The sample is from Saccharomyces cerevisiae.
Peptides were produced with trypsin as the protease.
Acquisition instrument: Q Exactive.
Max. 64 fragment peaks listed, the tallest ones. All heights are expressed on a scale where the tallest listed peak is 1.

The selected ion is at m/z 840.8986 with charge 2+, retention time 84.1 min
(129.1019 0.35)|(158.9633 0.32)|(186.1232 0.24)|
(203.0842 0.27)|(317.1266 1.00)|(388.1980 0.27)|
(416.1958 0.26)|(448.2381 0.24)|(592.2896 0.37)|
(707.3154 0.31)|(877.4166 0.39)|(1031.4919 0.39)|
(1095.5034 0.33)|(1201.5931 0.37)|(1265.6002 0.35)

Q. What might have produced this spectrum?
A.
1. MANVGIAM[Oxidation]GIN[Deamidated]GSDVSK (firm)

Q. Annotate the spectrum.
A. y1-H2O 129.1019; b2 203.0842; b3 317.1266; a4 388.1980; b4 416.1958; y4 448.2381; y6 592.2896; y7 707.3154; y9 877.4166; y11-CH4SO 1031.4919; y11 1095.5034; y13 1265.6002

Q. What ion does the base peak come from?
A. Ion b3 is the peak at m/z 317.1266: the first 3 residues (MAN), charge 1+.

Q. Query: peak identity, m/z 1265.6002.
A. The ion y13 gives the peak at m/z 1265.6002; it corresponds to the last 13 residues (GIAMGINGSDVSK), charge 1+.

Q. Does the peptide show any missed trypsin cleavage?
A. None present.

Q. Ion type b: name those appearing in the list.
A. b2, b3 and b4.